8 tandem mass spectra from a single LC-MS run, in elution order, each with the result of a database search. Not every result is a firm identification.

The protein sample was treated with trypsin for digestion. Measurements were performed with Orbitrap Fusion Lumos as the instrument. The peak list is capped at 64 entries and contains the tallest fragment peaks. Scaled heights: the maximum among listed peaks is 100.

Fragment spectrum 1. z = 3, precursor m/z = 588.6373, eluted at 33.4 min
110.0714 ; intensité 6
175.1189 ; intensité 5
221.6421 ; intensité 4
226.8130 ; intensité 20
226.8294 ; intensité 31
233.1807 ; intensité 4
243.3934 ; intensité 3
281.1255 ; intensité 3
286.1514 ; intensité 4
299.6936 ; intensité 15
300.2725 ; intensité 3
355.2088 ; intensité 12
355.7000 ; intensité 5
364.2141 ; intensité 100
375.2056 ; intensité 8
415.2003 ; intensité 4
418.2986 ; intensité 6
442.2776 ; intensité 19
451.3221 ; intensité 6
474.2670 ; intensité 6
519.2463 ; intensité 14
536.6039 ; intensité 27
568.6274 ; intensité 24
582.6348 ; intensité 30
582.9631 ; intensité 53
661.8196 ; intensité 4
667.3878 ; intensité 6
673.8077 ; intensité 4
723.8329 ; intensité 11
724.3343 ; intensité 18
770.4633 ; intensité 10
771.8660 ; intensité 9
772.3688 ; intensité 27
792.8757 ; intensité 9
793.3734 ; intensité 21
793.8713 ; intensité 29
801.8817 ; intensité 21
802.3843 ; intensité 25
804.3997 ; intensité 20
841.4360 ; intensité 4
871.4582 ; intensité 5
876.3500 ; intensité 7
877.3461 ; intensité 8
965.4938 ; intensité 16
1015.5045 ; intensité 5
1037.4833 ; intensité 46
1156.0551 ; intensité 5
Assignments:
110.0714 imm H
175.1189 y(1)
221.6421 y(4)++
286.1514 int. ER
299.6936 y(5)++
355.2088 y(6)-H2O++
355.7000 y(6)-NH3++
364.2141 y(6)++
418.2986 b(1)
442.2776 y(4)
519.2463 b(6)++
582.6348 precursor-H2O+++
582.9631 precursor-NH3+++
661.8196 b(8)++
673.8077 y(11)++
1037.4833 b(6)
ID: [+304.2071]-IHSEEDERPIGR with a sodium ion in place of a proton (+21.982 Da); the site is not settled
Assignment confidence: 0.40

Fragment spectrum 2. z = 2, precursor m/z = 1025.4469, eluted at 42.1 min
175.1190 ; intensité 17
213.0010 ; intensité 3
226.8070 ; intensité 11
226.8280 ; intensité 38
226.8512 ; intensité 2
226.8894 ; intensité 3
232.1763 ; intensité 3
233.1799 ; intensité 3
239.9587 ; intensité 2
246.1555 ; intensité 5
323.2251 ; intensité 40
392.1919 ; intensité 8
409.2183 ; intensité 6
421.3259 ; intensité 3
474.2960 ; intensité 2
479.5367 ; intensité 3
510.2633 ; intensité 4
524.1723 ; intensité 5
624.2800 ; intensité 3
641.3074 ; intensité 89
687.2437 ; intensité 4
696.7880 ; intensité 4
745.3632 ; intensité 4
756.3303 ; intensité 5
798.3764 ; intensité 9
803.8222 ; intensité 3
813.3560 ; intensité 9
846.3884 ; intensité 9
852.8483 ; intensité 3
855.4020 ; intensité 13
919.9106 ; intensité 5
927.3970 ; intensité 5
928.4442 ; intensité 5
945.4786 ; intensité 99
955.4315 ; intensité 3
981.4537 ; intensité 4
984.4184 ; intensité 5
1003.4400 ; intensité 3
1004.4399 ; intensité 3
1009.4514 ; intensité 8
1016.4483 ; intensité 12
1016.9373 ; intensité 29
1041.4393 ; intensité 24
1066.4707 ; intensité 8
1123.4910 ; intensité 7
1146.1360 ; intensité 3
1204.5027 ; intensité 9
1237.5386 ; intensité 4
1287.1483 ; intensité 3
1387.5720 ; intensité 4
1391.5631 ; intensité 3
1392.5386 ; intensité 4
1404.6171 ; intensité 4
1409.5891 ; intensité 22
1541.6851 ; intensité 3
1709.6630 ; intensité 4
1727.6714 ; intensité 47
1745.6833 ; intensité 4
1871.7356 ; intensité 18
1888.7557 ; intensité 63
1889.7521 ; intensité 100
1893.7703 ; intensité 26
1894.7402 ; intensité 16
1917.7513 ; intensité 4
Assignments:
175.1190 y(1)
246.1555 y(2)
392.1919 y(3)-NH3
409.2183 y(3)
510.2633 y(4)
624.2800 y(5)-NH3
641.3074 y(5)
756.3303 y(6)
813.3560 y(7)
846.3884 b(6)
927.3970 y(8)
981.4537 a(7)
984.4184 y(9)
1009.4514 b(7)
1016.4483 precursor-H2O++
1016.9373 precursor-NH3++
1041.4393 y(10)
1066.4707 b(8)
1123.4910 b(9)
1204.5027 y(11)
1237.5386 b(10)
1387.5720 y(13)-H2O
1391.5631 b(12)-H2O
1409.5891 b(12)
ID: [+304.2071]-GN[-17.0265]GENSYGGNGDMTYAR
Assignment confidence: 0.55
Competing matches: [+304.2071]-GNGEN[-17.0265]SYGGNGDMTYAR [0.15]
Positional isomers that this scan does not fully resolve.

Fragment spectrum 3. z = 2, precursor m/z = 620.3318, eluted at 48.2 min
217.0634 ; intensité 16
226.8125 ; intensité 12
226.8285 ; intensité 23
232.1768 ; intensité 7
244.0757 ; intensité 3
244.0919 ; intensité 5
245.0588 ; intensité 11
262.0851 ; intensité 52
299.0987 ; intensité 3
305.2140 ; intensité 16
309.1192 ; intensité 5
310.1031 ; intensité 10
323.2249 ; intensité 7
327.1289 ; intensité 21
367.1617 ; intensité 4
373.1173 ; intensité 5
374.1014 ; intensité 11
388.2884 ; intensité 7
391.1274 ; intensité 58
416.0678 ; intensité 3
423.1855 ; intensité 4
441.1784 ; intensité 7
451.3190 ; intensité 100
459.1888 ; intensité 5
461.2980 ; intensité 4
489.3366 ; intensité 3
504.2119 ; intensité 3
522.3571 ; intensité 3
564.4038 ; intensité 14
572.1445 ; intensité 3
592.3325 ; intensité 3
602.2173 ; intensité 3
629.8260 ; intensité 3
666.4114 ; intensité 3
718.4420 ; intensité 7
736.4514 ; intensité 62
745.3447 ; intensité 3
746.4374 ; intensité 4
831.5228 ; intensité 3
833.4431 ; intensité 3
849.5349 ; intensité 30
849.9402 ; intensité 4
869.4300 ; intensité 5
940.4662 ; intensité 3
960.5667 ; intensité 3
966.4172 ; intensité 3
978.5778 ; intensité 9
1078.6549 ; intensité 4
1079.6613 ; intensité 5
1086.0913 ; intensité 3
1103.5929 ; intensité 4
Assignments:
244.0757 b(2)-H2O
244.0919 int. NE
245.0588 b(2)-NH3
262.0851 b(2)
305.2140 tag ion
327.1289 b(3)-CH4SO
373.1173 b(3)-H2O
374.1014 b(3)-NH3
391.1274 b(3)
451.3190 y(1)
504.2119 b(4)
564.4038 y(2)
602.2173 b(5)-NH3
718.4420 y(4)-H2O
736.4514 y(4)
831.5228 y(5)-H2O
849.5349 y(5)
960.5667 y(6)-H2O
978.5778 y(6)
ID: M[+15.9949]NELDGIK[+304.2071]
Assignment confidence: 0.99
Calculated mass: 1238.6501 Da | Precursor error: -0.9 ppm | Stretches of unproven order: M1-N2, D5-G6

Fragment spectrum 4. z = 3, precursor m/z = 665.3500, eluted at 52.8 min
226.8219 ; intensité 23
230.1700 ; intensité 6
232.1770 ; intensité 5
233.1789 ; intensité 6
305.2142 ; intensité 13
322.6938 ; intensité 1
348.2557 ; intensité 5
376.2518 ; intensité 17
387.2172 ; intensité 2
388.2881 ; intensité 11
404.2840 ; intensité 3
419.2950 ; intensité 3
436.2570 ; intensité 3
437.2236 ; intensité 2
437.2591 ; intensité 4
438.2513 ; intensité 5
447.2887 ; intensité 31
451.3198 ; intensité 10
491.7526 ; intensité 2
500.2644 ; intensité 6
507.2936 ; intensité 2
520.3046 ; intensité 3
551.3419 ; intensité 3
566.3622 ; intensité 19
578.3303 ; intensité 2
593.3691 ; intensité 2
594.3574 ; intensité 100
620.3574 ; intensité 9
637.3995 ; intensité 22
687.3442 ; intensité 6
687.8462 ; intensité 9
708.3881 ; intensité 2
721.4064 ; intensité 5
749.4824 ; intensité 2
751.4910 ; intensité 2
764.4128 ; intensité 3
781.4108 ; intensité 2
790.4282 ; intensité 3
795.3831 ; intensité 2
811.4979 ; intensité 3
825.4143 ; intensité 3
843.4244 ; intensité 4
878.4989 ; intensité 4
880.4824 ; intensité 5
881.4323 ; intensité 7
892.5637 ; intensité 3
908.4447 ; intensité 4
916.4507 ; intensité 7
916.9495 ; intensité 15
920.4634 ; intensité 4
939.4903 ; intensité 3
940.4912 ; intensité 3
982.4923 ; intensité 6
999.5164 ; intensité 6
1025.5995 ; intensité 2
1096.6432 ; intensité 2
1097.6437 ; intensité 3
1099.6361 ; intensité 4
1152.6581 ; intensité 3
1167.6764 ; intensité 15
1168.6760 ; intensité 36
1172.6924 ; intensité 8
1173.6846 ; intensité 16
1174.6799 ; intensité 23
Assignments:
305.2142 tag ion
322.6938 y(5)++
387.2172 y(6)++
404.2840 b(1)
491.7526 y(8)-NH3++
500.2644 y(8)++
620.3574 b(3)
687.3442 y(11)++
687.8462 y(11)++ isotope
721.4064 b(4)
795.3831 y(13)++
881.4323 b(5)
982.4923 y(8)-NH3
999.5164 y(8)
ID: [+304.2071]-VTDTC[+57.0215]IPEEEAIRR isolated at M+1
Assignment confidence: 0.90
Calculated mass: 1992.0271 Da | Stretches of unproven order: T2-D3, P7-E8, E10-R14

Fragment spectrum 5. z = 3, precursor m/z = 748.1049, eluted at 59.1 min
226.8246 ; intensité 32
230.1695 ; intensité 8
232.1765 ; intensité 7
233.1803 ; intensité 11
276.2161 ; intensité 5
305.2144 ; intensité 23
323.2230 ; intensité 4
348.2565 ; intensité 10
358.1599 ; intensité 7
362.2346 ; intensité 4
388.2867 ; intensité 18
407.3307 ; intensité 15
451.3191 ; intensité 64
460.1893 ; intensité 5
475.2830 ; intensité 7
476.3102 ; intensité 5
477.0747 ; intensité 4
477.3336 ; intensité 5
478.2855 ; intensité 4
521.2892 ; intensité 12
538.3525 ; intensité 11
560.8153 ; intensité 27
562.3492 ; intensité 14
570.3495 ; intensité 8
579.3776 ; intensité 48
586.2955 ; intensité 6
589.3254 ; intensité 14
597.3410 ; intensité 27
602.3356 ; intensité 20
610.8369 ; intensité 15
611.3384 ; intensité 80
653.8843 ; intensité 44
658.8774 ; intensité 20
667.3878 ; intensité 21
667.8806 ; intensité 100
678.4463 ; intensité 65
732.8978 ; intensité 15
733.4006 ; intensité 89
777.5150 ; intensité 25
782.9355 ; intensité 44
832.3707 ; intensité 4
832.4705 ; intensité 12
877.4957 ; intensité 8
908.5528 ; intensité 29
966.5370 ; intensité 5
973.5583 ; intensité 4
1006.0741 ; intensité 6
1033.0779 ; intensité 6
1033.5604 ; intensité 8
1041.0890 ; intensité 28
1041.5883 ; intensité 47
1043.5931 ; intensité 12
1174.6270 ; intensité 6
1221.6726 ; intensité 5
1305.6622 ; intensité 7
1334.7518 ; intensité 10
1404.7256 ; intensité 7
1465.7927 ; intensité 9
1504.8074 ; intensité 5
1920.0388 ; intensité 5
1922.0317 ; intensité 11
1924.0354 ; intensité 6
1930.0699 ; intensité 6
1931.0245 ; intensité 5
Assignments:
305.2144 tag ion
451.3191 y(1)
475.2830 b(3)++
560.8153 b(5)++
562.3492 y(2)-NH3
579.3776 y(2)
602.3356 b(6)-H2O++
611.3384 b(6)++
658.8774 b(7)-H2O++
667.8806 b(7)++
678.4463 y(3)
733.4006 b(8)++
777.5150 y(4)
782.9355 b(9)++
832.4705 b(10)++
908.5528 y(5)
1221.6726 b(6)
1334.7518 b(7)
1465.7927 b(8)
ID: [+304.2071]-K[+304.2071]D[-18.0106]DGNTIMVVQK[+304.2071]
Assignment confidence: 0.45
Competing matches: [+304.2071]-K[+304.2071]DD[-18.0106]GNTIMVVQK[+304.2071] [0.45]
Positional isomers that this scan does not fully resolve.

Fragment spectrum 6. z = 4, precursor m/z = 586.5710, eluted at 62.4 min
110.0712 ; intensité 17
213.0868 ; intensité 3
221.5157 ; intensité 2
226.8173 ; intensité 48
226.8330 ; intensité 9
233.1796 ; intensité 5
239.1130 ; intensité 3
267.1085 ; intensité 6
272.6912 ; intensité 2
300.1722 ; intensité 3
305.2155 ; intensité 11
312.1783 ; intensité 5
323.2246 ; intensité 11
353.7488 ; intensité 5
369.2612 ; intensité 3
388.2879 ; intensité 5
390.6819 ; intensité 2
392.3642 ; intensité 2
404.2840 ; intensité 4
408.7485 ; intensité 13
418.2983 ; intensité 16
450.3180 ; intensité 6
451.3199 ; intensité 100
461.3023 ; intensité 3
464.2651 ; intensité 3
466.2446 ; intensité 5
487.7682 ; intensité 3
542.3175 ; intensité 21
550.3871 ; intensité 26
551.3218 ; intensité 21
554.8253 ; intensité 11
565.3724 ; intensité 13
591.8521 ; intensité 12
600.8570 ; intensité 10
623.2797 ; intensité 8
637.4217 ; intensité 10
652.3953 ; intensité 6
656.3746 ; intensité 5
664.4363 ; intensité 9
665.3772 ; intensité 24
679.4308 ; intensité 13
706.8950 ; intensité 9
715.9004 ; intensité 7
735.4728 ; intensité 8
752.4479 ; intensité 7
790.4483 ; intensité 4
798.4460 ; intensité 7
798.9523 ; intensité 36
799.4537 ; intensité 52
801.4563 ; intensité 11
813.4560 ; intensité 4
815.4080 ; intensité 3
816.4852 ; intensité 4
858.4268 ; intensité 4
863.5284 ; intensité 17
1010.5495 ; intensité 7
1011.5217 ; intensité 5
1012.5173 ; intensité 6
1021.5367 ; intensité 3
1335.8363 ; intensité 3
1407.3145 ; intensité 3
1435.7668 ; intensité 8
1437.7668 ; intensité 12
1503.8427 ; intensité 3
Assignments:
110.0712 imm H
239.1130 int. HT
305.2155 tag ion
418.2983 b(1)
451.3199 y(1)
542.3175 b(7)-H2O++
550.3871 y(2)
551.3218 b(7)++
565.3724 b(2)
591.8521 b(8)-H2O++
600.8570 b(8)++
637.4217 y(3)
656.3746 b(9)-H2O++
664.4363 b(3)
665.3772 b(9)++
706.8950 b(10)-H2O++
715.9004 b(10)++
735.4728 b(4)
752.4479 y(4)
863.5284 b(5)
ID: [+304.2071]-IFVAQHTVETC[+57.0215]DSVK[+304.2071] isolated at M+1
Assignment confidence: 0.99
Calculated mass: 2341.2597 Da | Stretches of unproven order: H6-T7

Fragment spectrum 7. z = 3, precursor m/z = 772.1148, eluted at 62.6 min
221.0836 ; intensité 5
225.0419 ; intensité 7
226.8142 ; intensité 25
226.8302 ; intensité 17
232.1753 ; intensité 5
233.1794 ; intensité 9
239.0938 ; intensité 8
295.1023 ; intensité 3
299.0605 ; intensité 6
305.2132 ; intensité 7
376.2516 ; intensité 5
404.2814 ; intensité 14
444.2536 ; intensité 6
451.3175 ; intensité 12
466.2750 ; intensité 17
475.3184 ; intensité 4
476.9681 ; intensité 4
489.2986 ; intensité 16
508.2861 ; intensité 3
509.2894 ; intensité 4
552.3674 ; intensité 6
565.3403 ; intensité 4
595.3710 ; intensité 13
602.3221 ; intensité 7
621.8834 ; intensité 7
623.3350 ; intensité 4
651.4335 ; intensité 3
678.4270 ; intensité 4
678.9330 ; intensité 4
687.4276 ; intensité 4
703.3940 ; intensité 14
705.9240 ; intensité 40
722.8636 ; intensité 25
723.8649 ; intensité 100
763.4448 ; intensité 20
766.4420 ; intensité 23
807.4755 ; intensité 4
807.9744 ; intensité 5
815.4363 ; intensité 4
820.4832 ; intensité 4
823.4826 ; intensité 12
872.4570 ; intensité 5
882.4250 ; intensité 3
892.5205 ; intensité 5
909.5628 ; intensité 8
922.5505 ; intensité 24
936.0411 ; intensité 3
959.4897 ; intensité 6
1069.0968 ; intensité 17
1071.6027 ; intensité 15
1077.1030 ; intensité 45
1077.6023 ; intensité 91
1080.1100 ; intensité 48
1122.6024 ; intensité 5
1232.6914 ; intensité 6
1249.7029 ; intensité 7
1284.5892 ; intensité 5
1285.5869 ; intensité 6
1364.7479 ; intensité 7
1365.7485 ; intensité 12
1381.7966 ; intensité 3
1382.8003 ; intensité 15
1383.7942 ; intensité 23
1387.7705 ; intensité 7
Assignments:
305.2132 tag ion
444.2536 y(4)
466.2750 b(3)++
565.3403 b(5)++
602.3221 y(6)
621.8834 b(6)++
678.4270 b(7)++
678.9330 b(7)++ isotope
766.4420 precursor-NH3+++
807.4755 b(10)++
807.9744 b(10)++ isotope
815.4363 y(8)
872.4570 y(9)
892.5205 b(12)++
936.0411 b(13)++
959.4897 y(10)
1383.7942 y(14)
ID: [+304.2071]-K[+304.2071]GDVVILSGNVASPATR + a sodium ion in place of a proton (+21.982 Da) (site open)
Assignment confidence: 0.40

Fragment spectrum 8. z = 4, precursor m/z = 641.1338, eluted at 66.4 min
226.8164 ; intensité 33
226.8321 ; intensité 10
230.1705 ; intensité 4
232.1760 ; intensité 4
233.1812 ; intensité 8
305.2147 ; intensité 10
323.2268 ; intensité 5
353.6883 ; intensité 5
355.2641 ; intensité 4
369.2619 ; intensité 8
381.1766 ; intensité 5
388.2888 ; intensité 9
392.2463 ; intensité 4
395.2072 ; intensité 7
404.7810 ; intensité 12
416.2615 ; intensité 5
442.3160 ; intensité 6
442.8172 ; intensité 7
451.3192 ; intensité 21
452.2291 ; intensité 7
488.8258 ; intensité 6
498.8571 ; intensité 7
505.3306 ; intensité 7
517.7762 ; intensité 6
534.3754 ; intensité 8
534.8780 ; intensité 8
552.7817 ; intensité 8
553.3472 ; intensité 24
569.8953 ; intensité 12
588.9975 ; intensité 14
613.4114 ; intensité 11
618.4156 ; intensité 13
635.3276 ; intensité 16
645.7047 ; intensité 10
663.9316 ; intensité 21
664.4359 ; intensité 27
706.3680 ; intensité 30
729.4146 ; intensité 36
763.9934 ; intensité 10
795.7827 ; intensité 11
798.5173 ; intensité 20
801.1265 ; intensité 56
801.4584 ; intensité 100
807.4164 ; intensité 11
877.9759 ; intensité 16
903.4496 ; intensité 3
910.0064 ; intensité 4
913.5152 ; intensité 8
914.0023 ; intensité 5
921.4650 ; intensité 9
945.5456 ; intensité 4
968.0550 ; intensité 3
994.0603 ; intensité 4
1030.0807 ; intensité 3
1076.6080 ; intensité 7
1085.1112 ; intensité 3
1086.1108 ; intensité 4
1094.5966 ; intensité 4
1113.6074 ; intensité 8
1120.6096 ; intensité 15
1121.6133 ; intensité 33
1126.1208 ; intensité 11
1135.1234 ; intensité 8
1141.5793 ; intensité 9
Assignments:
305.2147 tag ion
392.2463 b(1)
442.3160 y(2)++
442.8172 y(2)++ isotope
451.3192 y(1)
498.8571 y(3)++
534.3754 y(4)++
534.8780 y(4)++ isotope
569.8953 y(5)++
613.4114 y(6)++
635.3276 b(4)
663.9316 y(7)++
664.4359 y(7)++ isotope
706.3680 b(5)
763.9934 y(9)++
807.4164 b(6)
903.4496 b(7)-H2O
921.4650 b(7)
ID: [+304.2071]-SDAGATNLSITSAALK[+304.2071]K[+304.2071] isolated at M+1
Assignment confidence: 0.99
Calculated mass: 2559.5054 Da | Stretches of unproven order: D2-G4, S9-I10